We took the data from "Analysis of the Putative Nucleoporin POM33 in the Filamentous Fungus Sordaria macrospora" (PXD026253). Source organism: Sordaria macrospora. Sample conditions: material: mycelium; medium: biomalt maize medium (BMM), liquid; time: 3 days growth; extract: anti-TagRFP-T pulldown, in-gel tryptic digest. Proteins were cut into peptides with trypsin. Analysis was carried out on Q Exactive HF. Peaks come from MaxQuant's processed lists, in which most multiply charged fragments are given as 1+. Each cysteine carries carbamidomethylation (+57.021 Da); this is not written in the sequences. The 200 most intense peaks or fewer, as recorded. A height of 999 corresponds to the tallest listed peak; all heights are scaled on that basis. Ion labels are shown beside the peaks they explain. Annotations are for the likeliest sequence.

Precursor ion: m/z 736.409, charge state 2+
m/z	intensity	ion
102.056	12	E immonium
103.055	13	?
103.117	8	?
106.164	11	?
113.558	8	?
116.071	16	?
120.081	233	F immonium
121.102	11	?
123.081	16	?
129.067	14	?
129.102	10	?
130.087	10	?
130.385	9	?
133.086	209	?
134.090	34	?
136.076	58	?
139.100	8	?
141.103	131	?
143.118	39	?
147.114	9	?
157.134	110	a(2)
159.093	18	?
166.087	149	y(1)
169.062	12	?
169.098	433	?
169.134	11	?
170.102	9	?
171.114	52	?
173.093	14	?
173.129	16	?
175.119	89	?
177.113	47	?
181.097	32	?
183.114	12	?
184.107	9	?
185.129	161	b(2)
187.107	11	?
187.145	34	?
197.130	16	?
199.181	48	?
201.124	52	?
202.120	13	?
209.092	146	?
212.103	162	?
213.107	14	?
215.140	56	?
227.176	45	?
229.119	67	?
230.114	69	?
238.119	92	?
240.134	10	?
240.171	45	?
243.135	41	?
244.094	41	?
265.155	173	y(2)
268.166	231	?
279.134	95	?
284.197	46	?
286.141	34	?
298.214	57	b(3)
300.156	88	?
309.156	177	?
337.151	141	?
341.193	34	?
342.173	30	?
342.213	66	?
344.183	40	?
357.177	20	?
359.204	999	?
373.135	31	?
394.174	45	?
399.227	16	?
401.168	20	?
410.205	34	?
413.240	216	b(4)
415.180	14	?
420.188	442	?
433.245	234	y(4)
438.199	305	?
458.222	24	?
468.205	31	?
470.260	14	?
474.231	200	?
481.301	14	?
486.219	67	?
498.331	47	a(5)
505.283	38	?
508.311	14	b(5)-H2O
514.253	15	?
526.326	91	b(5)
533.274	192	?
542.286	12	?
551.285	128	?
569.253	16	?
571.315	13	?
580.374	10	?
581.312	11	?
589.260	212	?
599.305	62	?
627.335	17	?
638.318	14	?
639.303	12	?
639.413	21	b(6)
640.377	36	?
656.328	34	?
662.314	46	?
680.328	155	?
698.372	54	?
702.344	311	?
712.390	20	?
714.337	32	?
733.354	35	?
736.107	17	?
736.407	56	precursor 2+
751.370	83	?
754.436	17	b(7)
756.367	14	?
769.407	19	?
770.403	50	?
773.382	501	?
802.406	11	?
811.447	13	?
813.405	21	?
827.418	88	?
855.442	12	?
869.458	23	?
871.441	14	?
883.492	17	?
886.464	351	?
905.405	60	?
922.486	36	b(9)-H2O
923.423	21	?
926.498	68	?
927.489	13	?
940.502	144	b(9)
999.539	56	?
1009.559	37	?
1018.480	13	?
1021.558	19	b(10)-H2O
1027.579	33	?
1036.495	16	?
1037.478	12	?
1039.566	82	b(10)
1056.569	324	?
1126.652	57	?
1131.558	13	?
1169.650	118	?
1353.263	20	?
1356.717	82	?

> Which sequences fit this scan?
ALLDILDEGVPAVF
ID confidence: firm
Alternative assignments: none